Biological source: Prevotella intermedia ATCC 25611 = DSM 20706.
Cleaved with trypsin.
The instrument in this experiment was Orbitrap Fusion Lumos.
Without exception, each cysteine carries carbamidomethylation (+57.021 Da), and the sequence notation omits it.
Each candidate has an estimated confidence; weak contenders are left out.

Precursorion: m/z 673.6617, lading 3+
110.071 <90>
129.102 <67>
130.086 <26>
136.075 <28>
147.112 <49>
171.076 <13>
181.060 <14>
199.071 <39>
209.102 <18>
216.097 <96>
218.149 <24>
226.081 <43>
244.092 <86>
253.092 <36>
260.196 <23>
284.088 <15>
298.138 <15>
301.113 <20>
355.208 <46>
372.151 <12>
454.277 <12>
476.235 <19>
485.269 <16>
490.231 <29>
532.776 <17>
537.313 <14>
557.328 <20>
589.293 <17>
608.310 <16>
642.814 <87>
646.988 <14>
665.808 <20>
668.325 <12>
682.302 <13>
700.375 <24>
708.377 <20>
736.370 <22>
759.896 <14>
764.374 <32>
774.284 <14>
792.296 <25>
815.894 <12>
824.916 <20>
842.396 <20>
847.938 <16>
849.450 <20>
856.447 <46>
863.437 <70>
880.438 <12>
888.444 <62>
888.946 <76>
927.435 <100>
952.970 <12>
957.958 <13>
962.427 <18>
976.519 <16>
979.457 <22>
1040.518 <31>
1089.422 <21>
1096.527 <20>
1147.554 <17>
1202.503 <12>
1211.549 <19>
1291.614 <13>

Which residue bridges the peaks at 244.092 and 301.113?
The peaks are 57.021 apart, matching glycine (G) with residue mass 57.021.

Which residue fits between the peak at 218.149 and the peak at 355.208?
Gap 137.059: histidine (H), residue mass 137.059.

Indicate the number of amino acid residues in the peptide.
17 residues in total.

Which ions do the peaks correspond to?
927.435 [y7], 216.097 [a2], 110.071 [Imm-H], 244.092 [b2], 888.946 [y15++ 13C], 863.437 [y7-CH4SO], 129.102 [y1-H2O], 888.444 [y15++], 147.112 [y1], 856.447 [y15-CH4SO++], 355.208 [y3], 226.081 [b2-H2O], 764.374 [y6], 1040.518 [y8], 490.231 [b9++], 136.075 [Imm-Y], 130.086 [y1-NH3], 700.375 [y6-CH4SO], 218.149 [y2], 979.457 [b9], 842.396 [b8], 301.113 [b3], 209.102 [internal HA], 962.427 [b9-NH3], 589.293 [y9++], 976.519 [y8-CH4SO], 284.088 [b3-NH3], 537.313 [y5-CH4SO], 759.896 [y12++], 1291.614 [y10], 454.277 [y4], 372.151 [b4], 952.970 [y16++]

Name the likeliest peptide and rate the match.
NEGAEKVNHIYYM(ox)VHAK
Match confidence: 0.99
Alternatives: none

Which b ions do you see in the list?
b2, b3, b4, b8 and b9.

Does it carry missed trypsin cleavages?
After K6; 1 in total.

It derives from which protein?
ATP-dependent RNA helicase (CTI18_00110, A0A2G8I8J8), residues 211 to 227; the same sequence is also encoded elsewhere (other genes: 13).

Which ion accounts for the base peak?
Ion y7 is the peak at m/z 927.435: the last 7 residues (YYMVHAK), charge 1+.